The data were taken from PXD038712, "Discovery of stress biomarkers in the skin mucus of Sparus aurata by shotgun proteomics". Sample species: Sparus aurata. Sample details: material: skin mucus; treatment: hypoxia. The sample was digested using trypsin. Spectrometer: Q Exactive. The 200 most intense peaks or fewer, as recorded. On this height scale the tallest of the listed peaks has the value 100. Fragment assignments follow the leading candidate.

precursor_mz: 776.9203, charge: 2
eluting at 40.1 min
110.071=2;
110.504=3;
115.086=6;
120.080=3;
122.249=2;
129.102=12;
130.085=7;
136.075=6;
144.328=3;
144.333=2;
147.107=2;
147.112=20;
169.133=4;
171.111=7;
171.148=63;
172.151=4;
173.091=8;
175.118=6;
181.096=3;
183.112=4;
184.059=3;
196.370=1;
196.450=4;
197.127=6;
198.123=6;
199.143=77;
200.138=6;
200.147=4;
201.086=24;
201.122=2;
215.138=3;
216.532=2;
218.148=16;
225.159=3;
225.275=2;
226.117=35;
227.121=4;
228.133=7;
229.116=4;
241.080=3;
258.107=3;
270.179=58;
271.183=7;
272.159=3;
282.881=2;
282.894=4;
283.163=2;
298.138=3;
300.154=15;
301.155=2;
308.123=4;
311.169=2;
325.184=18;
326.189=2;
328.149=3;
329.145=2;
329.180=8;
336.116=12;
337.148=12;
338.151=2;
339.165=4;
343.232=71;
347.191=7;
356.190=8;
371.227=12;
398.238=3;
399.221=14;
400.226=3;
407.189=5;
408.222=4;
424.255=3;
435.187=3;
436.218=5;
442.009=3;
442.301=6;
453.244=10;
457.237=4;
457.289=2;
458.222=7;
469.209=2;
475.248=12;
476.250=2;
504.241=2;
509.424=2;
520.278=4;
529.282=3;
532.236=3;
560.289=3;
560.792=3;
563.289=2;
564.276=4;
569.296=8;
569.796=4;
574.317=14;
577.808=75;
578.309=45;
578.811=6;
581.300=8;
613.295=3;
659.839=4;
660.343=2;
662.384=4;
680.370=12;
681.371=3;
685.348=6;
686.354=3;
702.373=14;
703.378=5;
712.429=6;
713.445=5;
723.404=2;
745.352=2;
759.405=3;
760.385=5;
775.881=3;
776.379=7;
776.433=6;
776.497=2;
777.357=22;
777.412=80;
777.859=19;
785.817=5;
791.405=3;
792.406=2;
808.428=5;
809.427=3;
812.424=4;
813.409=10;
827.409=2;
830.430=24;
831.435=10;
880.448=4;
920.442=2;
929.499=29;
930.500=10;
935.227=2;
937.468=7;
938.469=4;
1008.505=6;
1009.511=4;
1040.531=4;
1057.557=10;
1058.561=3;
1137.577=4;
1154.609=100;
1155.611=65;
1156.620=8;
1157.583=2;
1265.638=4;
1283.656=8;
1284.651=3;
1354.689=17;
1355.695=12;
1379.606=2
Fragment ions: 147.112 y1+ | 218.148 y2+ | 347.191 y3+ | 475.248 y4+ | 574.317 y5+ | 702.373 y6+ | 830.430 y7+ | 929.499 y8+ | 1057.557 y9+ | 529.282 y9++ | 1154.609 y10+ | 577.808 y10++ | 1283.656 y11+ | 1354.689 y12+ | 199.143 b2+ | 270.179 b3+ | 399.221 b4+ | 723.404 b7+ | 129.102 y1-H2O+ | 130.085 y1-NH3+ | 200.138 y2-H2O+ | 201.122 y2-NH3+ | 329.180 y3-H2O+ | 457.237 y4-H2O+ | 458.222 y4-NH3+ | 685.348 y6-NH3+ | 812.424 y7-H2O+ | 813.409 y7-NH3+ | 1040.531 y9-NH3+ | 520.278 y9-H2O++ | 1137.577 y10-NH3+ | 569.296 y10-NH3++ | 1265.638 y11-H2O+ | 171.148 a2+ | 371.227 a4+ | 171.111 VA internal | 173.091 AE-CO internal | 198.123 PQ-CO internal | 201.086 AE internal | 226.117 PQ internal | 228.133 QV internal | 258.107 QE internal | 298.138 AEP internal | 300.154 VAE internal | 325.184 PQV internal | 329.145 QEA internal | 356.190 QVQ internal | 453.244 PQVQ internal | 581.300 PQVQQ internal | 680.370 PQVQQV internal | 172.151 a2+ 13C | 200.147 b2+ 13C | 227.121 PQ internal 13C | 271.183 b3+ 13C | 301.155 VAE internal 13C | 326.189 PQV internal 13C | 400.226 b4+ 13C | 476.250 y4+ 13C | 569.796 y10-NH3++ 13C | 578.309 y10++ 13C | 578.811 y10++ 13C2 | 681.371 PQVQQV internal 13C | 686.354 y6-NH3+ 13C | 703.378 y6+ 13C | 831.435 y7+ 13C | 930.500 y8+ 13C | 1058.561 y9+ 13C | 1155.611 y10+ 13C | 1156.620 y10+ 13C2 | 1284.651 y11+ 13C | 1355.695 y12+ 13C
Matches:
1. VVAEPQVQQVQEAK, probability 99%
Modifications: none
Chemical formula: C67H113N19O23
Calculated mass: 1551.8257 Da
Bond coverage: 12 of 13
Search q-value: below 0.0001
Protein match: La ribonucleoprotein 4B (LARP4B, A0A671Z4U9)
Protein positions: 9-22